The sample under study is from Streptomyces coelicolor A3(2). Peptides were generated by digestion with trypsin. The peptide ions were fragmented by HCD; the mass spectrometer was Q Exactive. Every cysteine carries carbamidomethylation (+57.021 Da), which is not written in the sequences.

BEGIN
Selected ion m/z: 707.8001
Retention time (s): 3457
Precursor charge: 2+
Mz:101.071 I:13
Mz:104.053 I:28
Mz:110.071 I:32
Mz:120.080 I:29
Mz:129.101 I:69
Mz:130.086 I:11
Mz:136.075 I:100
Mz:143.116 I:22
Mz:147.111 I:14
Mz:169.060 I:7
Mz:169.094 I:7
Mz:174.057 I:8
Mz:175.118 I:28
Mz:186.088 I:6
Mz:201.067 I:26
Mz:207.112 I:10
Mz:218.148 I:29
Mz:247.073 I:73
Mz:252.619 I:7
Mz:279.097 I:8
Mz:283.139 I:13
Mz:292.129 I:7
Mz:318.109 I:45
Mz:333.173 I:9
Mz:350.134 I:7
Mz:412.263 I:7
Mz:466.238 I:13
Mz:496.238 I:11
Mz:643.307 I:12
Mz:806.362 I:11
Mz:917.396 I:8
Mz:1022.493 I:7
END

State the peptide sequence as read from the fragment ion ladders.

The precursor m/z of 707.8001 at charge 2+ translates to a neutral mass of 1413.586 Da.

y ions in order from the C-terminus, measured from water plus a proton (19.018):
y1 147.111: +128.093 = K
y2 218.148: +71.037 = A
y3 333.173: +115.025 = D
y4 496.238: +163.065 = Y
y5 643.307: +147.069 = F
y6 806.362: +163.055 = Y
End of the y ladder to MH+: 608.23 = an unresolved gap

With a proton (1.007) as the starting point, the b ladder from the N-terminus reads:
b2 247.073: +246.066 = a mass that would fit D + M
b3 318.109: +71.036 = A

Between the cleavages of b 318.109 and y 806.362, by the precursor mass: 291.13 = a mass that would fit Q + Y

These singly charged ions give only part of the sequence: [246.066]A[291.13]YFYDAK.

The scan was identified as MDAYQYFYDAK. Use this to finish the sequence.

Gap 246.066 -> MD (246.067)
Gap 291.13 -> YQ (291.122)
Whole peptide: calculated 1413.591 Da, measured 1413.586.

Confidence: 99%
Identified fragments:
| m/z | ion |
|---|---|
| 101.071 | Q immonium |
| 104.053 | M immonium |
| 120.080 | F immonium |
| 129.101 | y1-H2O |
| 130.086 | y1-NH3 |
| 136.075 | Y immonium |
| 147.111 | y1 |
| 218.148 | y2 |
| 247.073 | b2 |
| 279.097 | YD internal |
| 292.129 | YQ internal |
| 318.109 | b3 |
| 333.173 | y3 |
| 350.134 | DAY internal |
| 496.238 | y4 |
| 643.307 | y5 |
| 806.362 | y6 |
| 917.396 | y7-NH3 |